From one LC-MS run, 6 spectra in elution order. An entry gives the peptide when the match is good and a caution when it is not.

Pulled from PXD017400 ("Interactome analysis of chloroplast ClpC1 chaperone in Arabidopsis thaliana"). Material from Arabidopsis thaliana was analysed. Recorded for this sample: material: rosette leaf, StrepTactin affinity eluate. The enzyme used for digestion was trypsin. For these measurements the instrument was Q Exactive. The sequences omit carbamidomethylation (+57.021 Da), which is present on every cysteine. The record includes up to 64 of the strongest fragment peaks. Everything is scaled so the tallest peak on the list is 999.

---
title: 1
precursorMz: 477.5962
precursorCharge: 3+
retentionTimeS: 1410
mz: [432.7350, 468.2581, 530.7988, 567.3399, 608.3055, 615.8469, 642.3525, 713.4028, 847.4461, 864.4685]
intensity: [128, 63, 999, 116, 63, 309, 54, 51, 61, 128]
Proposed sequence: AEGIPVSPYSVRR - 90%
Mods: none | Cleavages seen: 3 of 12 | Measured neutral mass: 1429.767 Da | Residues the ladder does not order: A1-E2, G3-I4, P5-V6, S7-R13
Peak assignments: 432.7350 -> y(7)++; 530.7988 -> y(9)++; 615.8469 -> y(11)++; 847.4461 -> y(7)-NH3; 864.4685 -> y(7)

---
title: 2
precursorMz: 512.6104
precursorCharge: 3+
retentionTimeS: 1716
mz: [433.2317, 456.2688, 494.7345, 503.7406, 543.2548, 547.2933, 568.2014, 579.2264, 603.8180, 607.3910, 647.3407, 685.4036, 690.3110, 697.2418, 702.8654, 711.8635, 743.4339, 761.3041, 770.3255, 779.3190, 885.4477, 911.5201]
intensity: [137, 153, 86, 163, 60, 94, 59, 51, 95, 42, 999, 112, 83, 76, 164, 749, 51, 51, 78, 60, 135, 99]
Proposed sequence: IESLIDREYLER - 90%
Mods: none | Cleavages seen: 5 of 11 | Measured neutral mass: 1534.809 Da | Residues the ladder does not order: I5-D6, R7-R12
Peak assignments: 433.2317 -> y(6)++; 547.2933 -> y(8)++; 603.8180 -> y(9)++; 647.3407 -> y(10)++; 702.8654 -> y(11)-H2O++; 711.8635 -> y(11)++

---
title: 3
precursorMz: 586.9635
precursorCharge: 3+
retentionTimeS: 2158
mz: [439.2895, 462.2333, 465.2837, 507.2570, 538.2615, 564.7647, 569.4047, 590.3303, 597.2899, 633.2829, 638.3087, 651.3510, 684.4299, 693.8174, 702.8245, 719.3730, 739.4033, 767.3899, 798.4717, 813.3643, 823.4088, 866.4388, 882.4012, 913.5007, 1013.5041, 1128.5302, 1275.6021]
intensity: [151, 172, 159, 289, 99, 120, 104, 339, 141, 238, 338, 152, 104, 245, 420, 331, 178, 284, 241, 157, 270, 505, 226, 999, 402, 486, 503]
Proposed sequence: ILQEFDFFEKESAR - 99%
Mods: none | Cleavages seen: 9 of 13 | Measured neutral mass: 1757.869 Da | Residues the ladder does not order: L2-Q3, E11-R14
Peak assignments: 462.2333 -> y(4); 507.2570 -> y(8)++; 564.7647 -> y(9)++; 590.3303 -> y(5); 638.3087 -> y(10)++; 693.8174 -> y(11)-H2O++; 702.8245 -> y(11)++; 719.3730 -> y(6); 823.4088 -> y(13)++; 866.4388 -> y(7); 1013.5041 -> y(8); 1128.5302 -> y(9); 1275.6021 -> y(10)

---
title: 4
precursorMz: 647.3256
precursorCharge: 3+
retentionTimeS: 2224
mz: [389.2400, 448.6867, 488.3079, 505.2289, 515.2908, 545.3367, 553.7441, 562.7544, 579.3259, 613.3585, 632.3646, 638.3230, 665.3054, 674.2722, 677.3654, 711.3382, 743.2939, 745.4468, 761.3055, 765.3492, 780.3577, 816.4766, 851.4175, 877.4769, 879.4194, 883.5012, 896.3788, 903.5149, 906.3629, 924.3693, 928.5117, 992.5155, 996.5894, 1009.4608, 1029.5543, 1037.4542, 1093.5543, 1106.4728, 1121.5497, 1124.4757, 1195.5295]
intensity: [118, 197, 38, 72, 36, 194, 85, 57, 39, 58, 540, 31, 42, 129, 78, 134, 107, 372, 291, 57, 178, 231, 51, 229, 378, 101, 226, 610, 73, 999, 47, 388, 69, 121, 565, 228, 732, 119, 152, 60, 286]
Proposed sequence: AESRDDSYLSALSGVLEK - 99%
Mods: none | Cleavages seen: 10 of 17 | Measured neutral mass: 1938.955 Da | Residues the ladder does not order: A1-D6, L16-K18
Peak assignments: 389.2400 -> y(3); 488.3079 -> y(4); 545.3367 -> y(5); 553.7441 -> b(10)-H2O++; 562.7544 -> b(10)++; 632.3646 -> y(6); 674.2722 -> b(6); 743.2939 -> b(7)-H2O; 745.4468 -> y(7); 761.3055 -> b(7); 816.4766 -> y(8); 896.3788 -> a(8); 903.5149 -> y(9); 906.3629 -> b(8)-H2O; 924.3693 -> b(8); 1009.4608 -> a(9); 1037.4542 -> b(9); 1106.4728 -> b(10)-H2O; 1124.4757 -> b(10); 1195.5295 -> b(11)

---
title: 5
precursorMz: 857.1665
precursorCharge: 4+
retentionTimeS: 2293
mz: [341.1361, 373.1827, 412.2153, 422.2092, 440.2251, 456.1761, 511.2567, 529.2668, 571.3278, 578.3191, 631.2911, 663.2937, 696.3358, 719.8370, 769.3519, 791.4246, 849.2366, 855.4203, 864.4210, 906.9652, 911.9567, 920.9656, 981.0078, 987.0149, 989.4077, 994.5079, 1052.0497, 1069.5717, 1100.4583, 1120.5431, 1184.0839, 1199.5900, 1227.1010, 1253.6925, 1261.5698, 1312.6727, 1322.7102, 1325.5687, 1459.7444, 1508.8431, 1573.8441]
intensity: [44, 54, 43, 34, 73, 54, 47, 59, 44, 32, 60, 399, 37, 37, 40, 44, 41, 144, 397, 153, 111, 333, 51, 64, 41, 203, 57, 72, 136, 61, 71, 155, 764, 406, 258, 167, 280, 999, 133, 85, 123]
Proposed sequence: EQSLAPFDKLHTGVGM[Oxidation]IFLPQDDTFM[Oxidation]QEAK - 60%
Measured neutral mass: 3424.637 Da
Peak assignments: 456.1761 -> internal-PQDD; 511.2567 -> b(5)-H2O; 529.2668 -> b(5); 631.2911 -> y(11)-CH4SO++; 663.2937 -> y(11)++; 719.8370 -> y(12)++; 769.3519 -> y(6); 855.4203 -> b(16)-H2O++; 864.4210 -> b(16)++; 911.9567 -> b(17)-H2O++; 920.9656 -> b(17)++; 994.5079 -> b(18)++; 1100.4583 -> y(9); 1261.5698 -> y(11)-CH4SO; 1325.5687 -> y(11)

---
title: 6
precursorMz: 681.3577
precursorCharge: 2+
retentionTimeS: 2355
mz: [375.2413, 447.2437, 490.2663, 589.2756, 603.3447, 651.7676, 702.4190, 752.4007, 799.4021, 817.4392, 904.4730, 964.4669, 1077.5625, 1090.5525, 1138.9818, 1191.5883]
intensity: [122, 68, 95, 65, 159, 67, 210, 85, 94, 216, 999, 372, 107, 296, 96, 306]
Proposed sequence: AVTWSDVLDTVR - 99%
Mods: none | Cleavages seen: 8 of 11 | Measured neutral mass: 1360.701 Da | Residues the ladder does not order: A1-V2, T10-R12
Peak assignments: 375.2413 -> y(3); 490.2663 -> y(4); 603.3447 -> y(5); 702.4190 -> y(6); 817.4392 -> y(7); 904.4730 -> y(8); 1090.5525 -> y(9); 1191.5883 -> y(10)